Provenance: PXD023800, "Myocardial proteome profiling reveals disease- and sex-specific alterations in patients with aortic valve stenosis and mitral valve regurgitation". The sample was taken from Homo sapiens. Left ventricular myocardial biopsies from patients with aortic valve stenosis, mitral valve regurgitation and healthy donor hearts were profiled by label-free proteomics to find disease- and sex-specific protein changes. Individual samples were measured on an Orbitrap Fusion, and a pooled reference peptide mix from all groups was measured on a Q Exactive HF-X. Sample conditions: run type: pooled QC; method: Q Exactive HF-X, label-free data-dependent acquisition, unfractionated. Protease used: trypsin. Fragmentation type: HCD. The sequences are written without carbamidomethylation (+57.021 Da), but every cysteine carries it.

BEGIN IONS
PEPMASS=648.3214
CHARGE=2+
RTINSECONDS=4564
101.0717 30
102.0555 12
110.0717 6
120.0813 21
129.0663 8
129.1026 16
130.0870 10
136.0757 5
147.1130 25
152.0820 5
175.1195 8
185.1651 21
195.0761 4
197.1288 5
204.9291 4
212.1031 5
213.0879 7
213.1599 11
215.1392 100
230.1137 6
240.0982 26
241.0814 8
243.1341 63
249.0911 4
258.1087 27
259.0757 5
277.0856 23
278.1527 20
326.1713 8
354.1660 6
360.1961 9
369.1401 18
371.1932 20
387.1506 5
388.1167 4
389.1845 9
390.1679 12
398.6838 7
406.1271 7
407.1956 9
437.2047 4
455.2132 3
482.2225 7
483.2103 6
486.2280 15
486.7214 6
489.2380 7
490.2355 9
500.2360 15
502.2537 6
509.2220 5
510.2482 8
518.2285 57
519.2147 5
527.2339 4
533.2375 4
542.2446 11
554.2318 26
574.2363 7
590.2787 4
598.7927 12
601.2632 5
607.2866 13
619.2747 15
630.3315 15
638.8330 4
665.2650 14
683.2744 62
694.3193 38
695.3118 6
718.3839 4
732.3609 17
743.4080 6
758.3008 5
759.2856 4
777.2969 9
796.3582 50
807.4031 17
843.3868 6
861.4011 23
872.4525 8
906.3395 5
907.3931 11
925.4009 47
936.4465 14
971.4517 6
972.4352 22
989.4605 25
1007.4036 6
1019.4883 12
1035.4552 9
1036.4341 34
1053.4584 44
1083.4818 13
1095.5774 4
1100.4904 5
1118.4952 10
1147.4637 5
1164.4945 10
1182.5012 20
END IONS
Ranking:
1. LVM[Oxidation]ELSGEM[Oxidation]VR | good, 90%
Share of listed intensity explained: 15% | Cleavages seen: 6 of 10 | Organism: Homo sapiens | Observed mass: 1294.628 Da | Residues whose order the peaks leave open: L1-V2, G7-V10
Fragment assignments: 102.0555 (imm(E)), 175.1195 (y1), 185.1651 (a2), 213.1599 (b2), 360.1961 (b3), 489.2380 (b4), 510.2482 (y9-64^2+), 533.2375 (y4-17), 542.2446 (y9^2+), 607.2866 (y5), 694.3193 (y6), 743.4080 (y7-64), 807.4031 (y7), 872.4525 (y8-64), 936.4465 (y8), 1019.4883 (y9-64), 1083.4818 (y9)
Apparently also in the isolation window: IEQEIEM[Oxidation]EMK [z=2] - 147.1130 (y1), 243.1341 (b2), 278.1527 (y2), 371.1932 (b3), 407.1956 (y3), 500.2360 (b4), 554.2318 (y4), 683.2744 (y5), 796.3582 (y6), 925.4009 (y7), 1053.4584 (y8), 1182.5012 (y9)